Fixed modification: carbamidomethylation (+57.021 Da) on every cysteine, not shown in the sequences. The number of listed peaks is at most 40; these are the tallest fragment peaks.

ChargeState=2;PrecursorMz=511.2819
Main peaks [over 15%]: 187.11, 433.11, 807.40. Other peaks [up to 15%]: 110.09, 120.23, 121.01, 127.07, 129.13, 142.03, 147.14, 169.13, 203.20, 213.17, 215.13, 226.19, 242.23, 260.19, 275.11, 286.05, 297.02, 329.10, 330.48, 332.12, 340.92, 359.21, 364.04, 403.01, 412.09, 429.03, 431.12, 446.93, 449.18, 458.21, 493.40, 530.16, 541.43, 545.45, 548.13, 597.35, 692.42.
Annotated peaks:
129.13	y1-H2O
147.14	y1
187.11	a2
215.13	b2
242.23	y2-H2O
260.19	y2
359.21	y3
449.18	a4
545.45	y5
692.42	y6
807.40	y7
Potential peptides:
#1 DVDFSVVLK - 99%
Modified residues: none
Formula: C47H76N10O15
Calculated monoisotopic mass: 1020.5492 Da
Matched intensity: 59%
Backbone bonds with an ion: 6 of 8
Residues whose order the peaks leave open: D1-V2, S5-V6

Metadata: The data also support Vero E6 genome annotation and spectral libraries for DIA and PRM assays of viral proteins. Digestion was done with trypsin. Spectra from Orbitrap Fusion Lumos. The fragment scans are low resolution (about ±0.5 m/z).